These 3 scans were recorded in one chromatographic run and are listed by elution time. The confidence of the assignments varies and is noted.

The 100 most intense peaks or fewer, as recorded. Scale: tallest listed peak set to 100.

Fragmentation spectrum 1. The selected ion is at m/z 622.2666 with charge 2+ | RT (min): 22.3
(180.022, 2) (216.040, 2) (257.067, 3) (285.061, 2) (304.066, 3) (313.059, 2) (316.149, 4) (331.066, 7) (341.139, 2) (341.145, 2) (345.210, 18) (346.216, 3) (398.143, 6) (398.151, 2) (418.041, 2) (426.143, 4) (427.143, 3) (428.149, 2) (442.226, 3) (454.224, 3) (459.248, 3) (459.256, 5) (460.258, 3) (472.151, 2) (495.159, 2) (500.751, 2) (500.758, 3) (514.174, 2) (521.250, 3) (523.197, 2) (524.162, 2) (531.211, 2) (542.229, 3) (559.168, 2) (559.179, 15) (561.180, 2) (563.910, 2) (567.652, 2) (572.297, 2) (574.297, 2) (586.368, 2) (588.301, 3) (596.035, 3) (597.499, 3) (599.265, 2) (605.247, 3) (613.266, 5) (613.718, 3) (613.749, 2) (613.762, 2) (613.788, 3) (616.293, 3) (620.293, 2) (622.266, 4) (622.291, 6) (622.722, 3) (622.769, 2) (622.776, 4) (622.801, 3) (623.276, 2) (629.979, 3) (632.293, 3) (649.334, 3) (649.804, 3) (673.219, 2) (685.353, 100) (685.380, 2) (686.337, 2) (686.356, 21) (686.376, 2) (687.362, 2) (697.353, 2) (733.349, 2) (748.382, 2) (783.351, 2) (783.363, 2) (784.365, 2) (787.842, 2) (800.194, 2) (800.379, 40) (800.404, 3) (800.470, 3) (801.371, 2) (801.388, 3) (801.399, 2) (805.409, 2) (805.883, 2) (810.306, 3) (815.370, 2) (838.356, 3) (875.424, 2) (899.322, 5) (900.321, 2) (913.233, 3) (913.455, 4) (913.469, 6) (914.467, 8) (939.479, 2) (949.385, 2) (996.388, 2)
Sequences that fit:
  Y[Phospho]SLDPENPTK - 99%
Modifications: phosphorylation on Y1
Chemical formula: C51H79N12O22P
Calculated mass: 1242.5169 Da
Precursor error: +1.4 ppm
Matched intensity: 59%
Source protein: Large ribosomal subunit protein uL22 (RPL17, P18621)
Order not shown by the fragments: T9-K10
Peak assignments:
a1: 216.04
b2-H2O: 313.06
int SLD: 316.15
b2: 331.07
int PEN: 341.15
y3: 345.21
y3 13C: 346.22
b3-H2O: 426.14
y4-NH3: 442.23
y4: 459.26
y4 13C: 460.26
y9++: 500.75
b4: 559.18
y5: 588.30
precursor-H2O++: 613.27
precursor-NH3++: 613.75
precursor++: 622.27
precursor++ 13C: 622.77
precursor++ 13C2: 623.28
y6: 685.35
y6 13C: 686.36
y6 13C2: 687.36
y7-NH3: 783.35
y7: 800.38
b7: 899.32
b7 13C: 900.32
y8: 913.47
b8: 996.39

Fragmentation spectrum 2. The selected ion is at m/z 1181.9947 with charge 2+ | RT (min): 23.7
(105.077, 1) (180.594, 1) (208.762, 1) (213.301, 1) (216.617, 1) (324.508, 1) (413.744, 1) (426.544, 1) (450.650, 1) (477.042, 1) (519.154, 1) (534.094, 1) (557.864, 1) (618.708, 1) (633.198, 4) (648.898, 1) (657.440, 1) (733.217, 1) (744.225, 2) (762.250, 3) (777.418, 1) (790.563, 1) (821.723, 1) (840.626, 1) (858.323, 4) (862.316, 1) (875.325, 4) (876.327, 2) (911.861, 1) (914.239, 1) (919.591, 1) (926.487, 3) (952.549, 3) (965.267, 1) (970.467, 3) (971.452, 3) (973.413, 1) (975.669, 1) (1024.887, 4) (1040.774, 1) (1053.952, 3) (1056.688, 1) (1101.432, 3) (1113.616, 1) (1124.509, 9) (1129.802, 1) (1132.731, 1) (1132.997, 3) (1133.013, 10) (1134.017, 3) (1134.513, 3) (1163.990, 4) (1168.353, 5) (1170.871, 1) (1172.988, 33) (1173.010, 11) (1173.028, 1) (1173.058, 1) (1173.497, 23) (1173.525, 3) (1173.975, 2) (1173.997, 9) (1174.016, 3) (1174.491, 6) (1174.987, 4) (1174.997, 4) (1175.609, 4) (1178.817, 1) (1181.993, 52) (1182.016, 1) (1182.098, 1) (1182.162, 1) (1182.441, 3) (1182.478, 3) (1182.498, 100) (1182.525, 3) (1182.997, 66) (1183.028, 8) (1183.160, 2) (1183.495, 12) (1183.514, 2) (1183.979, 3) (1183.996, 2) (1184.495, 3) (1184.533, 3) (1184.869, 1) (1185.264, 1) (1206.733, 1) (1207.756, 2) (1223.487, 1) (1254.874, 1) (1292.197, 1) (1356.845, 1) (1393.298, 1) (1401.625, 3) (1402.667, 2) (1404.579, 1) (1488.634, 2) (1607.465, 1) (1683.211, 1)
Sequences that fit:
  EQS[Phospho]HAEISPPAESGQAVEEC[Carbamidomethyl]K - 60%
  other - 40%
Peak assignments:
b5: 633.20
b6-H2O: 744.23
b6: 762.25
b7: 875.33
b7 13C: 876.33
precursor-H3PO4++: 1133.01
precursor-H2O++: 1172.99
precursor++: 1181.99
y13: 1401.63
y14: 1488.63

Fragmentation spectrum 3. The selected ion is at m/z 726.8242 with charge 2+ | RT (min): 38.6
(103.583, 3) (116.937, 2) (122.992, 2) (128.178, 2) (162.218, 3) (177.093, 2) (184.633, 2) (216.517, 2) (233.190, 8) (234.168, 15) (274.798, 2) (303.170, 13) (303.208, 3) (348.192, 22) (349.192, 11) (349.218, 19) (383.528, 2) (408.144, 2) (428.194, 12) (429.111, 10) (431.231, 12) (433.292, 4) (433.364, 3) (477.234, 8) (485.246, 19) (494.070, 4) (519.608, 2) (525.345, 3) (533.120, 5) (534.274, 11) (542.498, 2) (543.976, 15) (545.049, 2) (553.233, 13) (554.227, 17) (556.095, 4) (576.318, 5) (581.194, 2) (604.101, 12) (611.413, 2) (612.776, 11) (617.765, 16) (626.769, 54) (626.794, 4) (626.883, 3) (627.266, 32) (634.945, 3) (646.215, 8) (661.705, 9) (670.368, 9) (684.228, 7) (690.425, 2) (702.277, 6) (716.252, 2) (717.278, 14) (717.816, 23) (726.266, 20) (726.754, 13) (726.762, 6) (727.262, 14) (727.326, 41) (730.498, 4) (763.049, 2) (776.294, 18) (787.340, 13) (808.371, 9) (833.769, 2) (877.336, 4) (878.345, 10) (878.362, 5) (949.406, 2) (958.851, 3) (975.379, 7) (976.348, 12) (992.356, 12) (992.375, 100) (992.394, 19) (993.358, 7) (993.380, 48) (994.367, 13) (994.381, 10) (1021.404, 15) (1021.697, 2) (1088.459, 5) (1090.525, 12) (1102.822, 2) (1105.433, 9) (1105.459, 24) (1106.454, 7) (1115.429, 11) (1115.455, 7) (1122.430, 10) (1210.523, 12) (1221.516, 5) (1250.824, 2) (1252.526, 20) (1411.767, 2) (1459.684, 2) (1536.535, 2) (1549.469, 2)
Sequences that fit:
  SLFIDTY[Phospho]SDVGR - 99%
Modifications: phosphorylation on Y7
Chemical formula: C61H94N15O24P
Calculated mass: 1451.6334 Da
Precursor error: +0.3 ppm
Matched intensity: 41%
Source protein: F-box only protein 3 (FBXO3, Q9UK99)
Order not shown by the fragments: S1-L2, Y7-D9, G11-R12
Peak assignments:
b3: 348.19
b3 13C: 349.19
int FIDT: 477.23
y9++: 553.23
y10-H2O++: 617.77
y10++: 626.77
y10++ 13C: 627.27
precursor-H2O++: 717.82
y6: 776.29
y7: 877.34
y8: 992.38
y8 13C: 993.38
y8 13C2: 994.38
y9: 1105.46
y9 13C: 1106.45
b9: 1122.43
b10: 1221.52
y10: 1252.53

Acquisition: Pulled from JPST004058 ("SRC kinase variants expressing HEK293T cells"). In terms of species, the sample is from Homo sapiens. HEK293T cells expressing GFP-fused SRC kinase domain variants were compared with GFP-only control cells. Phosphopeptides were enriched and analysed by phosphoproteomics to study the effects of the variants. The sample: strain: HEK293T; material: cell lysate; extract: TiO2 phosphopeptide enrichment. Protein cleavage by trypsin.